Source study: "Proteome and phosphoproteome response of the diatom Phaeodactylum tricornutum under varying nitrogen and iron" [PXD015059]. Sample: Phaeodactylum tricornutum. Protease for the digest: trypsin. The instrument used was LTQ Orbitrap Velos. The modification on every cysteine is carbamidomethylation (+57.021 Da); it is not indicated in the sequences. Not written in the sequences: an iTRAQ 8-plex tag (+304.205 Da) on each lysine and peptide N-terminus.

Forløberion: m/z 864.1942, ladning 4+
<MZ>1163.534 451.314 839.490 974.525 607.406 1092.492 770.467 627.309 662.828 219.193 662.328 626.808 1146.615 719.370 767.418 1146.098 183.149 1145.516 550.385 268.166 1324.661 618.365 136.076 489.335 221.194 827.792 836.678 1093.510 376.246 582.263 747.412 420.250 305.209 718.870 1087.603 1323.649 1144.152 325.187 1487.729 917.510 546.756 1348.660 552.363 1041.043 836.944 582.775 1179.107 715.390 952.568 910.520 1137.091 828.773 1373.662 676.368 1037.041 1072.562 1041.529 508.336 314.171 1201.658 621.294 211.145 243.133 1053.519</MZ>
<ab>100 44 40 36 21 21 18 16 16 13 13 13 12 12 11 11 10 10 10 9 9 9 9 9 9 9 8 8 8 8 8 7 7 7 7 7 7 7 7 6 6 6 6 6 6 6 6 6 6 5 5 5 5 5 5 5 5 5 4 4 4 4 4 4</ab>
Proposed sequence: ALEEDDDAPIGGLGTFTVM[Oxidation]NLGM[Oxidation]YGVK
Estimated probability: 0.99
Alternatives: n/a
PTMs: oxidation on M19 and oxidation on M23
Formula: C137[13C]14H241N35[15N]2O50S2
Precursor mass error: +5.0 ppm
Protein: Dihydrolipoamide acetyltransferase component of pyruvate dehydrogenase complex (DHLTA_1, B7FP61)
Protein positions: 390-416
Protein's organism: Phaeodactylum tricornutum
Precursor neutral mass: 3452.748 Da
Annotated peaks:
imm. Y	136.076
internal PI-CO	183.149
internal PI	211.145
internal LE	243.133
internal PIG	268.166
intact tag	305.209
internal PIGG	325.187
b1+	376.246
y1+	451.314
b2+	489.335
y2+	550.385
y3+	607.406
b3+	618.365
b4+	747.412
y4+	770.467
y6-CH4SO+	910.520
y5+	917.510
y6+	974.525
y17++	1041.043
y7+	1087.603
b7+	1092.492
y19-H2O++	1137.091
b8-H2O+	1145.516
y19++	1146.098
b8+	1163.534
y8+	1201.658
b10+	1373.662
b12+	1487.729